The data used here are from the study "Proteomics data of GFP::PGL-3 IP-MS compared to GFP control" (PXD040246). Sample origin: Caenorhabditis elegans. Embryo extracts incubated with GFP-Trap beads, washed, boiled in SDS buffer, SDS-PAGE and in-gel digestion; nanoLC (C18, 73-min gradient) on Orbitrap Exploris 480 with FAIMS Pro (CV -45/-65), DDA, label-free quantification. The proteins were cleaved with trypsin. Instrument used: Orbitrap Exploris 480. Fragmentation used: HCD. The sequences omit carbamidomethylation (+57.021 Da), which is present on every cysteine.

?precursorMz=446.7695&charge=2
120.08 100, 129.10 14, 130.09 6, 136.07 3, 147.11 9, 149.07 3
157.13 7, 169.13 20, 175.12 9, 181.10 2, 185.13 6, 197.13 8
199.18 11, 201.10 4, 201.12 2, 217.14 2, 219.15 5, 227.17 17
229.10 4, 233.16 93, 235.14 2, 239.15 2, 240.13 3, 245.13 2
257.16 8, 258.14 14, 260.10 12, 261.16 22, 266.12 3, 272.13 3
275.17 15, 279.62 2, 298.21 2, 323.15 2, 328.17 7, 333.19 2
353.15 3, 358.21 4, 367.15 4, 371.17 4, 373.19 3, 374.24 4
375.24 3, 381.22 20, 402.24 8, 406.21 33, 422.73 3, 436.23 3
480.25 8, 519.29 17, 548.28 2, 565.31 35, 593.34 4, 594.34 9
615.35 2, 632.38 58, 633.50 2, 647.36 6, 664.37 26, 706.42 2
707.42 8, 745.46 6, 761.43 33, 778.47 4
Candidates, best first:
* FILIMQK (99%)
Chemical formula: C43H73N9O9S
Intensity explained: 61%
Bond coverage: 6 of 6
Observed mass: 891.524 Da
Annotation: 120.08 = immonium F, 129.10 = y1-H2O, 130.09 = y1-NH3, 147.11 = y1, 199.18 = internal IL-CO, 217.14 = internal IM-CO, 227.17 = internal IL, 233.16 = a2, 245.13 = internal IM, 257.16 = y2-H2O, 258.14 = y2-NH3, 260.10 = internal MQ, 261.16 = b2, 275.17 = y2, 358.21 = internal LIM, 373.19 = internal IMQ, 374.24 = b3, 406.21 = y3, 519.29 = y4, 615.35 = y5-NH3, 632.38 = y5, 745.46 = y6